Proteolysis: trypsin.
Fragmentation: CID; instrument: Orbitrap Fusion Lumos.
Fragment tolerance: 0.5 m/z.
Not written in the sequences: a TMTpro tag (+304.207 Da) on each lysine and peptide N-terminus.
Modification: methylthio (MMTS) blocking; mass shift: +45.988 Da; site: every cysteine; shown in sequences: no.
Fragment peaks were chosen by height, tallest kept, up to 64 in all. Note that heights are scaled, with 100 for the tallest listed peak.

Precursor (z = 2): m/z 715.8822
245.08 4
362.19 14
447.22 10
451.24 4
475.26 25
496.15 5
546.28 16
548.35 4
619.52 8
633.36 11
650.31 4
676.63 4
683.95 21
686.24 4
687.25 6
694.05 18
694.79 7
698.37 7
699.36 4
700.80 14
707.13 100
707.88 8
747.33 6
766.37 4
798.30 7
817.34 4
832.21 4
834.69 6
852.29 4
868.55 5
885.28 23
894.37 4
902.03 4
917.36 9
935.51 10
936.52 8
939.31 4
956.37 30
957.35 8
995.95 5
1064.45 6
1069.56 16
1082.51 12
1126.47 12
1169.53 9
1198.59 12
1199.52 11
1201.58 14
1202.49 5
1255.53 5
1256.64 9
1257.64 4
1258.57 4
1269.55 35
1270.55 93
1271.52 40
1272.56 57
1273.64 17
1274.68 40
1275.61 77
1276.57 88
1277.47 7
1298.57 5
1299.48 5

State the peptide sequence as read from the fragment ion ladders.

The 2+ precursor at m/z 715.8822 corresponds to a neutral mass of 1429.750 Da.

Beginning at water plus a proton (19.018), read the y ions from the C-terminus:
y 496.15: +477.13 = a gap, not read here
y 798.30: +302.15 = a gap, not read here
y 885.28: +86.98 = S
y 956.37: +71.09 = A
y 1069.56: +113.19 = L/I
From: last y ion; to: whole peptide (MH+); difference: 361.20 = G with the terminal +304.21

The b-ion series, read from the N-terminus, with a start of 1.007 (one proton):
b1 362.19: +361.18 = G with the terminal +304.21
b2 475.26: +113.07 = L/I
b3 546.28: +71.02 = A
b4 633.36: +87.08 = S
b5 747.33: +113.97 = N
b7 935.51: +188.18 = a gap that may be G + M, or S + T (this step gives no order)
b8 1082.51: +147.00 = F
b9 1169.53: +87.02 = S
b10 1256.64: +87.11 = S
Interval from the last b ion to the full peptide (MH+ less H2O): 156.11 = R

That gives GLASN[188.18]FSSR; these steps do not settle the rest. I and L are not distinguished.

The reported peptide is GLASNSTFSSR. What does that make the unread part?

ST weighs 188.080, for the gap of 188.18.
The peptide's calculated mass is 1429.749 Da.

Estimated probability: 99%
Identified fragments: 496.15 = y4; 798.30 = y7; 885.28 = y8; 956.37 = y9; 1069.56 = y10; 362.19 = b1; 475.26 = b2; 546.28 = b3; 633.36 = b4; 747.33 = b5; 935.51 = b7; 1082.51 = b8; 1169.53 = b9; 1256.64 = b10; 245.08 = y2-NH3; 939.31 = y9-NH3; 817.34 = b6-NH3; 917.36 = b7-H2O; 1064.45 = b8-H2O; 447.22 = a2; 707.13 = parent-H2O++; 957.35 = y9 isotope; 1257.64 = b10 isotope